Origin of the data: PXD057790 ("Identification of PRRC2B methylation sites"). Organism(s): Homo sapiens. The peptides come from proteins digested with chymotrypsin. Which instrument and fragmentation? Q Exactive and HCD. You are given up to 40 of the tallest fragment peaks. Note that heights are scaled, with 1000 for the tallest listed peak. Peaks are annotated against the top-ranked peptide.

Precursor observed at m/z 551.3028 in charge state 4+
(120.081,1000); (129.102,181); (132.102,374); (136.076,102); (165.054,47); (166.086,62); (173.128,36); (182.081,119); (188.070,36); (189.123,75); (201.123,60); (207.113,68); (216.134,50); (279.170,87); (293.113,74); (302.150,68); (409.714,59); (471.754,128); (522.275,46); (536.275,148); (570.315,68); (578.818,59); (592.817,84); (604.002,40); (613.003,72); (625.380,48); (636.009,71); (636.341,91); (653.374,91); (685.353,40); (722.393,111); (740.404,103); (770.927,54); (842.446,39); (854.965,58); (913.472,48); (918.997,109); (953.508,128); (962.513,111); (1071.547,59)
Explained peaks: y1+ +L at 132.102, y2+ +F at 279.170, b2+ +SK at 216.134, b9++ at 471.754, b10+ +E at 1071.547, b10++ at 536.275, b11++ +I at 592.817, b14++ +SLR at 770.927, b16++ +PA at 854.965, b16+++ at 570.315, b17++ +Q at 918.997, b17+++ at 613.003, b18++ +S at 962.513, b18-H2O++ at 953.508, int IS-CO at 173.128, int IS at 201.123, imm. F at 120.081
First choice: SKKGQLNADEISLRPAQSFL
Match probability: 99%
Could also be: -
PTMs: none; Molecular formula: C96H160N28O31; Calculated mass: 2201.1804 Da; Precursor error: +0.8 ppm; Share of listed intensity explained: 61%; Taxon: Homo sapiens; Neutral mass: 2201.182 Da; Order taken from the database: S1-K2, K3-D9, S12-R14, P15-A16